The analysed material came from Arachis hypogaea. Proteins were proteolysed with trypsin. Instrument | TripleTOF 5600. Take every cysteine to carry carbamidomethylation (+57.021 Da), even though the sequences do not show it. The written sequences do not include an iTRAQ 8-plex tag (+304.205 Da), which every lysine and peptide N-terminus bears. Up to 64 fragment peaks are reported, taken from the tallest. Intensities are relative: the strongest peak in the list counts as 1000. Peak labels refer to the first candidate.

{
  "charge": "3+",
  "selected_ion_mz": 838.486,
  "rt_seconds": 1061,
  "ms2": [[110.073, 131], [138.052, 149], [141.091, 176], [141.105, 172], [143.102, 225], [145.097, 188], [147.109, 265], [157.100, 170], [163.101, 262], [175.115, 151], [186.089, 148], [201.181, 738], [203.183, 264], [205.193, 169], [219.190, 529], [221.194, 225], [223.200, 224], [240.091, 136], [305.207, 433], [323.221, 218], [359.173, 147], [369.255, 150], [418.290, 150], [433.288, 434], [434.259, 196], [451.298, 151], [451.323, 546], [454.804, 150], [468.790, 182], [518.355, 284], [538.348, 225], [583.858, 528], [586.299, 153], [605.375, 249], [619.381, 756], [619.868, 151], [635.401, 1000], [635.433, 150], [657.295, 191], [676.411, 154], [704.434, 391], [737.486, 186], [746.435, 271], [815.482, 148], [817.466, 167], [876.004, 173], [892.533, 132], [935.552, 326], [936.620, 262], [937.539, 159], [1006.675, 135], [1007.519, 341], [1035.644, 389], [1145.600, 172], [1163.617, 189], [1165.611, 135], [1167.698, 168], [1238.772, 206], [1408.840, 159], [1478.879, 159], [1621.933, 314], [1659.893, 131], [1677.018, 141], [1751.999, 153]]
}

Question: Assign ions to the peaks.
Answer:
635.40 y3
619.38 b6++
451.32 y1
583.86 b5++
433.29 b2++
704.43 b8++
1007.52 y6
1621.93 b10
746.44 y4-NH3
936.62 b3
538.35 y2
1163.62 y8
876.00 b11++
1145.60 y8-H2O
369.26 b1++

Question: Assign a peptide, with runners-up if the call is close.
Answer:
  KQAVMAIGVDEQPSK [near certain]

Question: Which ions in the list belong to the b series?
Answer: b1, b2, b3, b5, b6, b8, b10 and b11.

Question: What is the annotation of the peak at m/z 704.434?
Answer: m/z 704.434 is assigned as b8++, that is, the first 8 residues (KQAVMAIG), charge 2+.